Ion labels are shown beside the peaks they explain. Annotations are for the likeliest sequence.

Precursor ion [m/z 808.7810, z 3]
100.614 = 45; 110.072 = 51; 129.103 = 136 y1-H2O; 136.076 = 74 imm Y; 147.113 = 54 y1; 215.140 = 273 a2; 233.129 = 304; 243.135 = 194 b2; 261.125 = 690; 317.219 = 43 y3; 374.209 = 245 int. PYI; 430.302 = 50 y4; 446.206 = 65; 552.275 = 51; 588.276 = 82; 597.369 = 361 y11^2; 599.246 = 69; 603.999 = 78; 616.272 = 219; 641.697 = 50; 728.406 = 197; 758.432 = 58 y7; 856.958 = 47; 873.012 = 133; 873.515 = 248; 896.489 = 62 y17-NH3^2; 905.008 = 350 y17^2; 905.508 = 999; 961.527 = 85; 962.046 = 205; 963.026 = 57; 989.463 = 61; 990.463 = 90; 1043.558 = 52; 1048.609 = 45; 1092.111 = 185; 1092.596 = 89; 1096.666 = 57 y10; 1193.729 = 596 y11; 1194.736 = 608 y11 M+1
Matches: {"LEPYIPTM[+15.9949]NGVPPLKAQEIGLK": "90%"}
Modifications: oxidation on M8
Molecular formula: C111H182N26O32S
Calculated mass: 2423.3134 Da
Intensity explained: 43%
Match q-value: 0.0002
From protein: 2Fe-2S ferredoxin-type iron-sulfur binding domain protein (DEACI_1302, A0A8S0WPD4)
Position in protein: 319-340
Species: Acididesulfobacillus acetoxydans
Neutral mass: 2423.321 Da
Stretches of unproven order: L1-E2, P3-I5, P6-V11, P13-K15, A16-E18, G20-L21

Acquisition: Sample origin: Acididesulfobacillus acetoxydans. Conditions of this sample: strain: DSM 29876; material: cells; medium: anoxic basal medium with glycerol and yeast extract; time: mid-exponential phase; treatment: nitrate as electron acceptor (20 mM nitrate). The protease used was trypsin. Recorded with HCD fragmentation (instrument: Orbitrap Exploris 480).